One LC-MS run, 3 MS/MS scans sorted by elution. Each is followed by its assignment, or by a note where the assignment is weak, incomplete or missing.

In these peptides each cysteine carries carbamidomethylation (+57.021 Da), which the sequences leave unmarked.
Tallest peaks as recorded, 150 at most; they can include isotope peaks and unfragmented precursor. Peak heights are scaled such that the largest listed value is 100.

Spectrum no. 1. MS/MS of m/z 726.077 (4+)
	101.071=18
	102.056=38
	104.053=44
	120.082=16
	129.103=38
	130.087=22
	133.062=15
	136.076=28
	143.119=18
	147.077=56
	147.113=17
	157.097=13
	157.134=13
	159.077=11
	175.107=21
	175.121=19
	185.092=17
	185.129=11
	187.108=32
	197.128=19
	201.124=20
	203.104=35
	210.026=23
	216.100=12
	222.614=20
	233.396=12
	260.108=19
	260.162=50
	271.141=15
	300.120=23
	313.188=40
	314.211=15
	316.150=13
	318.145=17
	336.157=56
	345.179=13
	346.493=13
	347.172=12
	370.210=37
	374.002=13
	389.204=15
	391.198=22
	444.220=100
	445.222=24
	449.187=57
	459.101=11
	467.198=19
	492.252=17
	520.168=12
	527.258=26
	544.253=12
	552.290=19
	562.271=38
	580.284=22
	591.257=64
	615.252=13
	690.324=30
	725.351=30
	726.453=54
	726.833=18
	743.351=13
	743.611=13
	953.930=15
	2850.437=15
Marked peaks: 175.121 (y1), 347.172 (y3), 444.220 (y4), 222.614 (y4++), 591.257 (y5), 690.324 (y6), 203.104 (b2), 527.258 (y5-CH4SO), 185.092 (b2-H2O), 300.120 (b3-H2O), 743.351 (b8-H2O), 175.107 (a2), 316.150 (int TDV), 345.179 (int TDK), 102.056 (immonium E), 104.053 (immonium M), 445.222 (y4 isotope)
First choice: TTDVTGSVESVETDKGEETNMVM(ox)PGDR as its M+1 isotope (0.60); alternatively other (0.40)
Precursor neutral mass: 2900.279 Da (M+1 peak)

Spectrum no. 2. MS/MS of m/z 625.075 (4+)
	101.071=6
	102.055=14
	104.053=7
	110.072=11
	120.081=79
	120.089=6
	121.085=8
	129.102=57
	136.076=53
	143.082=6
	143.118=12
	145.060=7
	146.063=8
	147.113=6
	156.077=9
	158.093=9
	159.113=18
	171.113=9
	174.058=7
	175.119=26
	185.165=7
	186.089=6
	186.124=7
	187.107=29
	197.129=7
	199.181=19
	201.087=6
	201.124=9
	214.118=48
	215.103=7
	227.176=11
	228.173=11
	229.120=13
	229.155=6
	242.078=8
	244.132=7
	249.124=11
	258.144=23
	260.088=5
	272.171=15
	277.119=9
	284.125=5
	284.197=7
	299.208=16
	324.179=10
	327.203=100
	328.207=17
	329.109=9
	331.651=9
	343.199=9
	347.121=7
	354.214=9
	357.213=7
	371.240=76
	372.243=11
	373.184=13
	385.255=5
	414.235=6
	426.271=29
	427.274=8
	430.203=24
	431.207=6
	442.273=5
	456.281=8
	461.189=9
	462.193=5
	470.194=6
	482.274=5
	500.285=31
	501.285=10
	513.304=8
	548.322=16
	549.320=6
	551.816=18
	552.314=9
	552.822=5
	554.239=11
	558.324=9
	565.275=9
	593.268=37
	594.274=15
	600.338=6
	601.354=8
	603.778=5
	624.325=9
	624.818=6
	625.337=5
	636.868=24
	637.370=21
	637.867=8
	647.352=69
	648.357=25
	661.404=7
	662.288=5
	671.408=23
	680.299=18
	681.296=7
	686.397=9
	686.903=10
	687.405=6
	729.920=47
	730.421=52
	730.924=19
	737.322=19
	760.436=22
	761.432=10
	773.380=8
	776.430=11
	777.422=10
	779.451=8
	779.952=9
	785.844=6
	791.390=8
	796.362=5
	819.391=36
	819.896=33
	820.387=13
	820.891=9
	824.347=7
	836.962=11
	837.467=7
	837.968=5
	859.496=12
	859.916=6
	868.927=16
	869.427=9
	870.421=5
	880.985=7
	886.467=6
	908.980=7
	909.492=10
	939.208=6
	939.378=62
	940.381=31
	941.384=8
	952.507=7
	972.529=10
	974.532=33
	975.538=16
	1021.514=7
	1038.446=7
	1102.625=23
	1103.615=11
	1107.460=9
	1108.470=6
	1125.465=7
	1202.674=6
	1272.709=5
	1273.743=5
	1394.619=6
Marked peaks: 175.119 (y1), 371.240 (y3), 186.124 (y3++), 500.285 (y4), 647.352 (y5), 324.179 (y5++), 760.436 (y6), 859.496 (y7), 974.532 (y8), 1102.625 (y9), 551.816 (y9++), 601.354 (y10++), 636.868 (y11++), 686.397 (y12++), 729.920 (y13++), 779.451 (y14++), 836.962 (y15++), 952.507 (y18++), 373.184 (b3), 430.203 (b4), 593.268 (b5), 680.299 (b6), 737.322 (b7), 824.347 (b8), 939.378 (b9), 470.194 (b9++), 1038.446 (b10), 819.391 (b16++), 868.927 (b17++), 158.093 (y1-NH3), 354.214 (y3-NH3), 482.274 (y4-H2O), 662.288 (b6-H2O), 331.651 (b6-H2O++), 461.189 (b9-H2O++), 1107.460 (b11-H2O), 554.239 (b11-H2O++), 603.778 (b12-H2O++), 859.916 (b17-H2O++), 565.275 (a5), 796.362 (a8), 143.118 (int VA-CO), 145.060 (int SG), 159.113 (int VS-CO), 171.113 (int VA), 187.107 (int VS), 197.129 (int PV), 215.103 (int DV), 228.173 (int VK), 242.078 (int GSD-H2O), 244.132 (int KD), 249.124 (int FE-CO), 258.144 (int SVA), 260.088 (int GSD), 277.119 (int FE), 299.208 (int AVK), 343.199 (int VKD), 347.121 (int SGSD), 357.213 (int VSVA), 414.235 (int AVKD), 456.281 (int KDVL), 102.055 (immonium E), 120.081 (immonium F), 136.076 (immonium Y), 121.085 (immonium F isotope), 372.243 (y3 isotope), 431.207 (b4 isotope), 501.285 (y4 isotope), 552.314 (y9++ isotope), 594.274 (b5 isotope), 637.370 (y11++ isotope), 637.867 (y11++ 2nd isotope), 648.357 (y5 isotope), 686.903 (y12++ isotope), 687.405 (y12++ 2nd isotope), 730.421 (y13++ isotope), 730.924 (y13++ 2nd isotope), 779.952 (y14++ isotope), 819.896 (b16++ isotope), 837.467 (y15++ isotope), 837.968 (y15++ 2nd isotope), 869.427 (b17++ isotope), 940.381 (b9 isotope), 941.384 (b9 2nd isotope), 975.538 (y8 isotope), 1108.470 (b11-H2O isotope)
First choice: RTDGYSGSDVSVAVKDVLFEPVR as its M+1 isotope (0.99)
Modifications: none
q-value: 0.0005
Protein match: Vesicle-fusing ATPase (AXG93_1847s1450, A0A176VH70)
Precursor neutral mass: 2496.271 Da (M+1 peak)
Order not fixed by the main ion series: R1-D3, P21-V22

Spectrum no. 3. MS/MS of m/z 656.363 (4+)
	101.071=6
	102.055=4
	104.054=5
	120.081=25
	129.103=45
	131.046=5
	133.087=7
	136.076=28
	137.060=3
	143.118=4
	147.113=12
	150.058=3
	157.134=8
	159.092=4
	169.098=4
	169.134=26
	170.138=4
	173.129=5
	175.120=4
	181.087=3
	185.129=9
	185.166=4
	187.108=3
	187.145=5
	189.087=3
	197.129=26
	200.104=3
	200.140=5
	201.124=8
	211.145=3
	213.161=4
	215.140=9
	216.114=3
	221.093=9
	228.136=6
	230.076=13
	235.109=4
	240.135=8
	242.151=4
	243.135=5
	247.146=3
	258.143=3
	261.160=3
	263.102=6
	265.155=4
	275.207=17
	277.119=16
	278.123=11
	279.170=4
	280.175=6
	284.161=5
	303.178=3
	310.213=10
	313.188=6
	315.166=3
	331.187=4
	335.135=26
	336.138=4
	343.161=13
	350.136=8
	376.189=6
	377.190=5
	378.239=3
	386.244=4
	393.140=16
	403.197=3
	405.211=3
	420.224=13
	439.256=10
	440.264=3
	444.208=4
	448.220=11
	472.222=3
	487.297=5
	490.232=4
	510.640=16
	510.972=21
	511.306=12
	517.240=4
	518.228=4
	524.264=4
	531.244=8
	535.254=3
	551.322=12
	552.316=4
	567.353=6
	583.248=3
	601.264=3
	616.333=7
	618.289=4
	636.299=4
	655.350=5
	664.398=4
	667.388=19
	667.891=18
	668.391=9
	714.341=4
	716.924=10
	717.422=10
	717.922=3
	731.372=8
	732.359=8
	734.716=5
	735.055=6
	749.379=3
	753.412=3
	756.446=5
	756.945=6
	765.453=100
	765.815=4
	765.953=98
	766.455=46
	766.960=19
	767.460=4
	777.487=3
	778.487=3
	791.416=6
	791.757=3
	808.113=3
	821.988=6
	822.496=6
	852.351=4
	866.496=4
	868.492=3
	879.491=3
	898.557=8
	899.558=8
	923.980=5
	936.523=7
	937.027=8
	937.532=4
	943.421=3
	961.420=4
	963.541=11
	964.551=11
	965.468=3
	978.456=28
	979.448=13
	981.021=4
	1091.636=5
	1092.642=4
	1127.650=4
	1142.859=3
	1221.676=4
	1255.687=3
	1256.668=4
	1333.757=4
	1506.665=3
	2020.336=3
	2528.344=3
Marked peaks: 147.113 (y1), 275.207 (y2), 551.322 (y4), 664.398 (y5), 777.487 (y6), 963.541 (y8), 1091.636 (y9), 1333.757 (y11), 667.388 (y11++), 716.924 (y12++), 765.453 (y13++), 510.640 (y13+++), 821.988 (y14++), 879.491 (y15++), 936.523 (y16++), 221.093 (b2), 335.135 (b3), 448.220 (b4), 535.254 (b5), 636.299 (b6), 749.379 (b7), 978.456 (b9), 129.103 (y1-H2O), 386.244 (y3-H2O), 756.446 (y13-H2O++), 756.945 (y13-NH3++), 517.240 (b5-H2O), 518.228 (b5-NH3), 618.289 (b6-H2O), 731.372 (b7-H2O), 732.359 (b7-NH3), 961.420 (b9-NH3), 420.224 (a4), 169.134 (int PV-CO), 173.129 (int LS-CO), 185.166 (int VL-CO), 187.145 (int TL-CO), 189.087 (int ST), 197.129 (int PV), 200.140 (int NL-CO), 201.124 (int LS), 211.145 (int IP), 213.161 (int VL), 215.140 (int TL), 228.136 (int NL), 230.076 (int ND), 240.135 (int EK-H2O), 243.135 (int LE), 258.143 (int EK), 261.160 (int IF), 277.119 (int FE), 310.213 (int IPV), 315.166 (int NLS), 343.161 (int LND), 405.211 (int FEK), 439.256 (int PVLE), 444.208 (int TLND), 567.353 (int PVLEK), 102.055 (immonium E), 120.081 (immonium F), 136.076 (immonium Y), 170.138 (int PV-CO isotope), 336.138 (b3 isotope), 510.972 (y13+++ isotope), 511.306 (y13+++ 2nd isotope), 667.891 (y11++ isotope), 668.391 (y11++ 2nd isotope), 717.422 (y12++ isotope), 717.922 (y12++ 2nd isotope), 765.953 (y13++ isotope), 766.455 (y13++ 2nd isotope), 766.960 (y13++ 3rd isotope), 778.487 (y6 isotope), 822.496 (y14++ isotope), 937.027 (y16++ isotope), 937.532 (y16++ 2nd isotope), 964.551 (y8 isotope), 1092.642 (y9 isotope)
First choice: YGNLSTLNDIPVLEKGEIIFEKK as its M+2 isotope (0.99)
Modifications: none
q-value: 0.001
Protein match: 50S ribosomal protein L31 (AXG93_167s1390, A0A176WNA1)
Precursor neutral mass: 2621.423 Da (M+2 peak)
Order not fixed by the main ion series: Y1-G2, L13-E14, G16-E17, F20-E21

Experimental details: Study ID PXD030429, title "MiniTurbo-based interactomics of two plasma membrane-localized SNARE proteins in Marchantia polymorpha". Sample source (organism): Marchantia polymorpha. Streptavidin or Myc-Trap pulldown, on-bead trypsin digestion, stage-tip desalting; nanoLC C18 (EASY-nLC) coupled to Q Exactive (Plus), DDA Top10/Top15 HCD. The peptides come from proteins digested with trypsin. MS instrument: Q Exactive | fragmentation: HCD.